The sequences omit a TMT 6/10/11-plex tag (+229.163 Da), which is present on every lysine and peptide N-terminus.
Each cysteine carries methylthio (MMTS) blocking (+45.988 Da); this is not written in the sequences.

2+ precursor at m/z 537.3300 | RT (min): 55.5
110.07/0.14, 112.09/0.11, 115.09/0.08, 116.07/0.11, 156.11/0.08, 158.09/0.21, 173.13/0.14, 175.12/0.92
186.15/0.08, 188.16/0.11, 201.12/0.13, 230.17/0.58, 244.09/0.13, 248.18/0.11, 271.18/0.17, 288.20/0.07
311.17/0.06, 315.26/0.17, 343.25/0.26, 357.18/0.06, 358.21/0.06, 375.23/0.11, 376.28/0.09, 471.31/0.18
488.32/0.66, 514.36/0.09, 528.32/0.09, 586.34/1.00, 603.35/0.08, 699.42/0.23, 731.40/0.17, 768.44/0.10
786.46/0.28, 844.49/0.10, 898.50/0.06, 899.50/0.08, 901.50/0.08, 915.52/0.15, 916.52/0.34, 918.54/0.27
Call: LQDISLR (low, 50%) or LQDLSLR (low, 50%)
The I/L forms fit the peaks equally well.
Observed mass: 1072.645 Da
Annotation (first sequence): 112.09 is imm R-NH3, 158.09 is y1-NH3, 173.13 is int(IS-CO), 175.12 is y1, 201.12 is int(IS), 230.17 is cleaved tag, 244.09 is int(QD), 271.18 is y2-NH3, 288.20 is y2, 315.26 is a1, 343.25 is b1, 357.18 is int(QDI), 358.21 is y3-NH3, 375.23 is y3, 471.31 is b2, 488.32 is y4, 528.32 is parent-H2O 2+, 586.34 is b3, 603.35 is y5, 699.42 is b4, 731.40 is y6, 768.44 is b5-H2O, 786.46 is b5

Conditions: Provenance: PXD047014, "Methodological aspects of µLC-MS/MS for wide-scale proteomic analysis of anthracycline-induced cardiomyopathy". Organism(s): Oryctolagus cuniculus. Recorded for this sample: strain: New Zealand White; material: left ventricular myocardium; tmt channels: daunorubicin-treated and saline control, 3 animals each. Proteolysis: trypsin. Instrument: Q Exactive; fragmentation: HCD.